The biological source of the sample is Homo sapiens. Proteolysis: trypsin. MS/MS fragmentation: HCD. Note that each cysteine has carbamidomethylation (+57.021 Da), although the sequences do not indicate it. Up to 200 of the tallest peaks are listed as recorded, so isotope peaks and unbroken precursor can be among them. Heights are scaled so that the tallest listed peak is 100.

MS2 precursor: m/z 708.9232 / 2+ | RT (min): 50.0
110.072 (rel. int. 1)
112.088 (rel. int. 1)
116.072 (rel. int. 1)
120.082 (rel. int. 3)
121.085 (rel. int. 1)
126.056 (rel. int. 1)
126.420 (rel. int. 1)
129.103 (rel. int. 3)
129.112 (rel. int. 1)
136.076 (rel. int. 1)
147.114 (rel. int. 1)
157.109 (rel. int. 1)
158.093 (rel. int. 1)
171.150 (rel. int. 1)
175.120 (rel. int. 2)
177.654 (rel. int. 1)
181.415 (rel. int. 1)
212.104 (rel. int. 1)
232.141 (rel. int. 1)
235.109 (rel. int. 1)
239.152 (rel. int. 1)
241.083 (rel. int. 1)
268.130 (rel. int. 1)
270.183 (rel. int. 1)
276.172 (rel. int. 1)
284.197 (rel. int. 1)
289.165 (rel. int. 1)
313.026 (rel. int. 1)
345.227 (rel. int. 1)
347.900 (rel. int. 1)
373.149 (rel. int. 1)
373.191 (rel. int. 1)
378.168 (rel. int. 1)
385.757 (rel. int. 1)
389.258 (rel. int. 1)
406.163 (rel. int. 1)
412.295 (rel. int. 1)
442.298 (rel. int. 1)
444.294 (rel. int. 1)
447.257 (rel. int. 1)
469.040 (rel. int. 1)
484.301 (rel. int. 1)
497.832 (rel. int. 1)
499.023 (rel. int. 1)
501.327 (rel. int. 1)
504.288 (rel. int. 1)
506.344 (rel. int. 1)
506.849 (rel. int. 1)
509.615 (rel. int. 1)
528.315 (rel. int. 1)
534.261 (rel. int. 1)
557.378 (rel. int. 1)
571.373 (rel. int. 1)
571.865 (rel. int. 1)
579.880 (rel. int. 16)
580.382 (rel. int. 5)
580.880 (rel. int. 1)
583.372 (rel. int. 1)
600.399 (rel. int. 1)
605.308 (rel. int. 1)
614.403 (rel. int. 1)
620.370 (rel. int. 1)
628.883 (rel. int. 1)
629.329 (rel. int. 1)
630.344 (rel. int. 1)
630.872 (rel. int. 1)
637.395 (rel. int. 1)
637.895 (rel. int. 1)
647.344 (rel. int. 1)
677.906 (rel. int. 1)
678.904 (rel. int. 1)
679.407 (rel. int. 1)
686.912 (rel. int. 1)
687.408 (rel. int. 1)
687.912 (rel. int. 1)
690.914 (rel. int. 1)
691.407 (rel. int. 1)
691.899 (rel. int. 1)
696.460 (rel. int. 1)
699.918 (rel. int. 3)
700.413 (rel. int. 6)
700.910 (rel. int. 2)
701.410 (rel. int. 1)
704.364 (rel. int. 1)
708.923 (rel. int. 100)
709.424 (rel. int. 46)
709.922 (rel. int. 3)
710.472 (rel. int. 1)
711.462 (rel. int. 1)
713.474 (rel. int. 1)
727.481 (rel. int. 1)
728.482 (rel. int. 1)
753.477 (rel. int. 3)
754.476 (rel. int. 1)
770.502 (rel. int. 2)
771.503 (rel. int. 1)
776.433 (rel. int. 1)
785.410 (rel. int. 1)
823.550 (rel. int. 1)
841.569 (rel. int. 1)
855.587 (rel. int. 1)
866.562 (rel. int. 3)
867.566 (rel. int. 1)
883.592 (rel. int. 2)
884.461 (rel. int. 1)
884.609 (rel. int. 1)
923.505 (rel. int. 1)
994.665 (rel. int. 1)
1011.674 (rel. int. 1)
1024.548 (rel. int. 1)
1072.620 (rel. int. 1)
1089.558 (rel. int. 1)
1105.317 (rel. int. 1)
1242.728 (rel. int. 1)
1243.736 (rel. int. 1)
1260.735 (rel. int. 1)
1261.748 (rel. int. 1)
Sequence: (+42.01)-TDFKLGIVRLGR - 0.99
Molecular formula: C64H109N19O17
Calculated monoisotopic mass: 1415.8249 Da
Matched intensity: 91%
From protein: Zinc finger MYND domain-containing protein 19 (ZMYND19, Q96E35)
Order not fixed by the main ion series: none
Fragment annotation: 112.09 is imm(R-17) | 116.07 is a1 | 120.08 is imm(F) | 121.09 is imm(F)+i | 157.11 is y1-18 | 158.09 is y1-17 | 175.12 is y1 | 232.14 is y2 | 241.08 is b2-18 | 270.18 is int(GIV) | 276.17 is int(FK) | 284.20 is int(LGI) | 345.23 is y3 | 378.17 is a3 | 385.76 is y7^2 | 389.26 is int(FKL) | 406.16 is b3 | 412.30 is int(KLGI) | 442.30 is y8^2 | 484.30 is y4-17 | 497.83 is y9-17^2 | 501.33 is y4 | 504.29 is int(DFKL) | 506.34 is y9^2 | 506.85 is y9^2+i | 534.26 is b4 | 571.37 is y10-17^2 | 579.88 is y10^2 | 580.38 is y10^2+i | 580.88 is y10^2+2i | 583.37 is y5-17 | 600.40 is y5 | 628.88 is y11-17^2 | 629.33 is b5-18 | 637.40 is y11^2 | 637.90 is y11^2+i | 647.34 is b5 | 696.46 is y6-17 | 699.92 is prec-18^2 | 700.41 is prec-17^2 | 700.91 is prec-17^2+i | 701.41 is prec-17^2+2i | 704.36 is b6 | 708.92 is prec^2 | 709.42 is prec^2+i | 709.92 is prec^2+2i | 713.47 is y6 | 753.48 is y7-17 | 754.48 is y7-17+i | 770.50 is y7 | 771.50 is y7+i | 866.56 is y8-17 | 867.57 is y8-17+i | 883.59 is y8 | 994.67 is y9-17 | 1011.67 is y9 | 1072.62 is b9 | 1242.73 is b11 | 1243.74 is b11+i